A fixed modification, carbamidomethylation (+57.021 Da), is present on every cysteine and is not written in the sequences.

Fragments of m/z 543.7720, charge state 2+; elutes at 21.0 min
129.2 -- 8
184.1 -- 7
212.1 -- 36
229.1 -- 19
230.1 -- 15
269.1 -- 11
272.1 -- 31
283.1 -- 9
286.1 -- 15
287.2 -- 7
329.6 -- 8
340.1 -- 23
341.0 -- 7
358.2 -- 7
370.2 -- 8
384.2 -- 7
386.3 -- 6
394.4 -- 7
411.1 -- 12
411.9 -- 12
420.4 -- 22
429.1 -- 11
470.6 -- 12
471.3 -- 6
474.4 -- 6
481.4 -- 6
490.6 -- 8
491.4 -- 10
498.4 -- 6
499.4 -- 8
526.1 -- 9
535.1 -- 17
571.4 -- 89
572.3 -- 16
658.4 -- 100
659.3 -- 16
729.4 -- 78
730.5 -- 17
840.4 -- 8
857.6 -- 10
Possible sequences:
1. AGTQASPAMPR	99%
Mods: none | Calculated monoisotopic mass: 1085.5288 Da | Share of listed intensity explained: 75% | Bond coverage: 7 of 10 | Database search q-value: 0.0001
Explained peaks:
129.2 -- 8 b2
184.1 -- 7 none
212.1 -- 36 b3-H2O
229.1 -- 19 none
230.1 -- 15 none
269.1 -- 11 none
272.1 -- 31 y2
283.1 -- 9 none
286.1 -- 15 y5++
287.2 -- 7 none
329.6 -- 8 y6++
340.1 -- 23 b4-H2O
341.0 -- 7 none
358.2 -- 7 b4
370.2 -- 8 none
384.2 -- 7 none
386.3 -- 6 y3-NH3
394.4 -- 7 none
411.1 -- 12 none
411.9 -- 12 none
420.4 -- 22 y8-H2O++
429.1 -- 11 b5
470.6 -- 12 none
471.3 -- 6 none
474.4 -- 6 y4
481.4 -- 6 none
490.6 -- 8 none
491.4 -- 10 none
498.4 -- 6 b6-H2O
499.4 -- 8 none
526.1 -- 9 none
535.1 -- 17 p-H2O++
571.4 -- 89 y5
572.3 -- 16 y5 13C
658.4 -- 100 y6
659.3 -- 16 y6 13C
729.4 -- 78 y7
730.5 -- 17 y7 13C
840.4 -- 8 y8-NH3
857.6 -- 10 y8

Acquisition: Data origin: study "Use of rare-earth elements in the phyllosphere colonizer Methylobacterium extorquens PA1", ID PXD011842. Organism(s): Methylorubrum extorquens PA1. Experimental condition: strain: PA1; material: bacterial cells. The protease here was trypsin. Acquisition details: instrument Orbitrap Fusion, fragmentation HCD. Fragment masses are of low resolution, good to about 0.5 m/z.